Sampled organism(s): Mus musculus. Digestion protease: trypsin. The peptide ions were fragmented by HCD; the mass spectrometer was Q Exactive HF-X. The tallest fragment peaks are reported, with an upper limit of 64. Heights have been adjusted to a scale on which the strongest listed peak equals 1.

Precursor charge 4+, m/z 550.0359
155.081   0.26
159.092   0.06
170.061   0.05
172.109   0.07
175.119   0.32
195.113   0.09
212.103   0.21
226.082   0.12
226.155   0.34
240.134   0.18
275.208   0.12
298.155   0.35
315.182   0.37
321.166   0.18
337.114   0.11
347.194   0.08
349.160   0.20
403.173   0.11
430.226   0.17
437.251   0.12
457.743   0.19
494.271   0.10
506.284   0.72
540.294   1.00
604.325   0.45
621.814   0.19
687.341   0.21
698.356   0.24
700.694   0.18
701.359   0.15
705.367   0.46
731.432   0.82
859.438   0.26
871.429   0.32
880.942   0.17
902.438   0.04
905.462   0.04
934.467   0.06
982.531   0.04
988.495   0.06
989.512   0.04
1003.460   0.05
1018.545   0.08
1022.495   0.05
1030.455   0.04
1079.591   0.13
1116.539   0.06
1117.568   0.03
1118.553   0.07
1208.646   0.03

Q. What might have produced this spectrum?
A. PGGPKPGGGPGMGAPGGHPKPPHR (prob. 99%)

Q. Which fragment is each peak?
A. y10²⁺ at 540.294 | y6 at 731.432 | y4 at 506.284 | b9 at 705.367 | y12²⁺ at 604.325 | PK internal at 226.155 | y1 at 175.119 | b11 at 859.438 | b2 at 155.081 | y14²⁺ at 698.356 | b3 at 212.103 | PGGH internal at 349.160 | y23³⁺ at 700.694 | b11²⁺ at 430.226 | y19²⁺ at 880.942 | y10 at 1079.591 | b5 at 437.251 | PKPGGG internal at 494.271 | PP internal at 195.113 | b22-H2O²⁺ at 934.467 | y9 at 982.531

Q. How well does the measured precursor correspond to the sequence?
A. Referenced to the computed m/z of 550.0354, the error is +1.0 ppm.